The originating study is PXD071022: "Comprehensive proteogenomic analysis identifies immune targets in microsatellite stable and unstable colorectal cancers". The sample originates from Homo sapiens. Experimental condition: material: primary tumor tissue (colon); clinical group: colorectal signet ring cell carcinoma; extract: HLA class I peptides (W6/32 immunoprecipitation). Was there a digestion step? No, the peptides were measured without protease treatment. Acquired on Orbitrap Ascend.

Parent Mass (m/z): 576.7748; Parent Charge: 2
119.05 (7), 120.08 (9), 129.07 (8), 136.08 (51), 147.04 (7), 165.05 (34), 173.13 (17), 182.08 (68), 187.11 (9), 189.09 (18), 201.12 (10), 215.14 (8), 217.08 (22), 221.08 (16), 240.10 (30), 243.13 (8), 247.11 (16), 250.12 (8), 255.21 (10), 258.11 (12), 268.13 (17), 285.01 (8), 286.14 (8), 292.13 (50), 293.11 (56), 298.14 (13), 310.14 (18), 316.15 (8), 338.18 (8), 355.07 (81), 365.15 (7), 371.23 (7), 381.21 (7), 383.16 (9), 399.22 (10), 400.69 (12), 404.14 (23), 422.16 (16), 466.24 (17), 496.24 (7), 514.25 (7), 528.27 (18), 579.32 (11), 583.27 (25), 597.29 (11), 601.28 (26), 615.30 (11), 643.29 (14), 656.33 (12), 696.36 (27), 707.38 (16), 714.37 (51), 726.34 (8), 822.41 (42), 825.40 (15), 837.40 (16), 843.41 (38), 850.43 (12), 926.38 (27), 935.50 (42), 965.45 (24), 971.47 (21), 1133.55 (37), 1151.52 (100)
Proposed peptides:
1. VTDPSTLEQY	99%
Molecular formula: C50H77N11O20; Error: +0.4 ppm; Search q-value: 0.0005; Neutral mass: 1151.535 Da; Residues the ladder does not order: V1-T2, P4-T6
Annotation:
182.08,y(1)
293.11,y(2)-NH3
136.08,Imm-Y
714.37,b(7)
292.13,y(2)-H2O
843.41,b(8)
696.36,b(7)-H2O
601.28,b(6)
583.27,b(6)-H2O
971.47,b(9)
310.14,y(2)
528.27,internal-PSTLE
173.13,a(2)
268.13,internal-PST-H2O
422.16,y(3)-NH3
837.40,y(7)
825.40,b(8)-H2O
298.14,b(3)-H2O
656.33,internal-PSTLEQ
399.22,internal-PSTL
201.12,b(2)
286.14,internal-PST
316.15,b(3)
Probably co-isolated: SELDQIQRY [z=2] - b(2) 217.08, y(2) 338.18, y(3) 466.24, y(4) 579.32, y(5) 707.38, y(6) 822.41, y(7) 935.50